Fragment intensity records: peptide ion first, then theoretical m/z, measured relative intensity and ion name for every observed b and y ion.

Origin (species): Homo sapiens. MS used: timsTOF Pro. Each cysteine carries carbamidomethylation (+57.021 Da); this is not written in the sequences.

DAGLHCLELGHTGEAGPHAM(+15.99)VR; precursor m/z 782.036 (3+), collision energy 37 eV
244.0928	74	b_3
274.1874	58	y_2
357.1768	77	b_4
392.2001	34	y_7++
421.2228	47	y_3
427.7187	50	y_8++
492.2599	58	y_4
494.2358	67	b_5
571.2746	18	y_11++
602.2824	72	b_11++
629.3188	18	y_5
639.8040	40	y_12++
652.8062	51	b_12++
654.2664	40	b_6
668.3148	57	y_13++
681.3170	31	b_13++
724.8568	100	y_14++
726.3716	29	y_6
745.8383	26	b_14++
767.3505	17	b_7
781.3568	55	b_15++
783.3930	38	y_7
789.3781	30	y_15++
845.9201	50	y_16++
854.4301	31	y_8
896.3931	8	b_8
925.9354	54	y_17++
926.9234	35	b_18++
983.4727	31	y_9
994.4649	41	y_18++
1009.4772	28	b_9
1040.4941	47	y_10
1066.4987	28	b_10
1085.4939	33	b_21++
1141.5419	35	y_11
1203.5575	17	b_11
1335.6222	17	y_13

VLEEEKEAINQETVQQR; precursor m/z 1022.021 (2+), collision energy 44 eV
303.1775	45	y_2
431.2361	100	y_3
471.2449	52	b_4
530.3045	23	y_4
600.2875	71	b_5
631.3522	64	y_5
728.3825	65	b_6
760.3948	44	y_6
857.4251	100	b_7
888.4534	72	y_7
928.4622	52	b_8
1002.4963	10	y_8
1041.5463	59	b_9
1115.5803	57	y_9
1155.5892	64	b_10
1186.6174	11	y_10
1315.6600	23	y_11
1412.6903	60	b_12
1572.7976	29	y_13

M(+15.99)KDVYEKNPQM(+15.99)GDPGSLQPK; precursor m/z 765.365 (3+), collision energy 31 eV
244.1656	54	y_2
391.1646	82	b_3
512.7421	59	b_8++
625.2977	60	b_10++
635.8085	66	y_12++
726.4145	100	y_7
727.3262	64	b_12++
784.8396	34	b_13++
841.4414	41	y_8
898.4629	16	y_9
902.9304	95	y_16++
910.4339	41	b_7
952.4645	85	y_17++
1009.9780	27	y_18++
1024.4768	13	b_8
1025.9641	54	b_18++
1074.0255	60	y_19++
1121.5295	28	b_9